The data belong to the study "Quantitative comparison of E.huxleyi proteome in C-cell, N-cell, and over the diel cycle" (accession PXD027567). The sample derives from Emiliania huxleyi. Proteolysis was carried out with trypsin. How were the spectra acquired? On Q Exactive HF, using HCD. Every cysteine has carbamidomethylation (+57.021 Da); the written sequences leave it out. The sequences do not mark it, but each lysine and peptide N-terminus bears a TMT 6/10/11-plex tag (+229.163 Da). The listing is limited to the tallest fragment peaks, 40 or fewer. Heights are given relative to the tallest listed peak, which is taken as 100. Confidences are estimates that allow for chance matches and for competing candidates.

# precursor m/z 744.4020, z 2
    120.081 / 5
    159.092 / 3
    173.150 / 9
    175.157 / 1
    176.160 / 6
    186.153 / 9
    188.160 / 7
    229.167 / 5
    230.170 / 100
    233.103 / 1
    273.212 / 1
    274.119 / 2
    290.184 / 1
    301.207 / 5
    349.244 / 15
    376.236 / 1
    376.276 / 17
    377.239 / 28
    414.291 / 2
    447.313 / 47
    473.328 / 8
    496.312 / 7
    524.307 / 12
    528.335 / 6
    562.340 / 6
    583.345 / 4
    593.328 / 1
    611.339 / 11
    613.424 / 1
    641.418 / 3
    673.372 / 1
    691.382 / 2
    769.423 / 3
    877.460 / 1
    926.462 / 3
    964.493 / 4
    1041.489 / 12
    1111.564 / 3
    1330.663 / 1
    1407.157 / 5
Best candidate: FFSWEDAK
How sure: secure, 99%
Modifications: only the fixed ones
Chemical formula: C66[13C]8H104N12[15N]2O18
Calculated mass: 1486.7862 Da
Matched intensity: 79%
Backbone bonds with an ion: 7 of 7
Residues the ladder does not order: none
Ions assigned: imm. F = 120.081 | imm. W = 159.092 | intact tag = 230.170 | internal-SW = 274.119 | a1 = 349.244 | y1 = 376.276 | b1 = 377.239 | y2 = 447.313 | a2 = 496.312 | b2 = 524.307 | y3 = 562.340 | a3 = 583.345 | b3-H2O = 593.328 | b3 = 611.339 | y4-H2O = 673.372 | y4 = 691.382 | y5 = 877.460 | b5 = 926.462 | y6 = 964.493 | b6 = 1041.489 | y7 = 1111.564